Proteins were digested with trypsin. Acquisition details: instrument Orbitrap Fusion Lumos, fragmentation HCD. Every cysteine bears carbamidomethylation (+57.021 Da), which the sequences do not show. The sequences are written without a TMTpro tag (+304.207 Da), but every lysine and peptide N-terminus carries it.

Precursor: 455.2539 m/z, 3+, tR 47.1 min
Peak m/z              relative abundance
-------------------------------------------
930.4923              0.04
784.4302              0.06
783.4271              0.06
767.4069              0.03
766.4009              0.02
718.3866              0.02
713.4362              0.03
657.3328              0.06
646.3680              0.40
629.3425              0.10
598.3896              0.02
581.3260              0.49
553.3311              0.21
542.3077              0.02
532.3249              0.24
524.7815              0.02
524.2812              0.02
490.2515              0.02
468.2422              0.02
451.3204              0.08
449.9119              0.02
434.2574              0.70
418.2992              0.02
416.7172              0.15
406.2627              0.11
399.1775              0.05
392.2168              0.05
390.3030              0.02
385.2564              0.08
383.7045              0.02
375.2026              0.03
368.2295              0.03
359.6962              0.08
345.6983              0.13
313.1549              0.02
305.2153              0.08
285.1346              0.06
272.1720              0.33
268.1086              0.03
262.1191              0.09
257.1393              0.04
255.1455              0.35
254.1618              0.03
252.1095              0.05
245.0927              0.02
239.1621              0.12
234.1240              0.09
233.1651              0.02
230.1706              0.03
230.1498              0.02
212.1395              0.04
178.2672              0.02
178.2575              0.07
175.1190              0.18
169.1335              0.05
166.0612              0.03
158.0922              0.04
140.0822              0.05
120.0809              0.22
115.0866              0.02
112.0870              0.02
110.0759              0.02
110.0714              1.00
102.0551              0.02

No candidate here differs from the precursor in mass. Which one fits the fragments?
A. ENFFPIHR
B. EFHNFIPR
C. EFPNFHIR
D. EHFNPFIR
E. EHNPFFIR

EFHNFIPR, listed as B. How many b and y ions match? 3 for A, 14 for B, 6 for C, 8 for D and 3 for E.

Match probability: 99%
Ion assignments:
102.06	imm(E)
110.07	imm(H)
112.09	imm(R-NH3)
120.08	imm(F)
158.09	y1-NH3
175.12	y1
234.12	internal-NF-CO
252.11	internal-HN
254.16	y2-H2O
255.15	y2-NH3
257.14	internal-FH-CO
262.12	internal-NF
272.17	y2
285.13	internal-FH
305.22	cleaved tag
359.70	b3^2
368.23	y3-NH3
375.20	internal-NFI
383.70	y6-NH3^2
385.26	y3
392.22	y6^2
399.18	internal-FHN
406.26	a1
416.72	b4^2
434.26	b1
490.25	b5^2
532.32	y4
553.33	a2
581.33	b2
629.34	y5-NH3
646.37	y5
718.39	b3
766.40	y6-NH3
783.43	y6
930.49	y7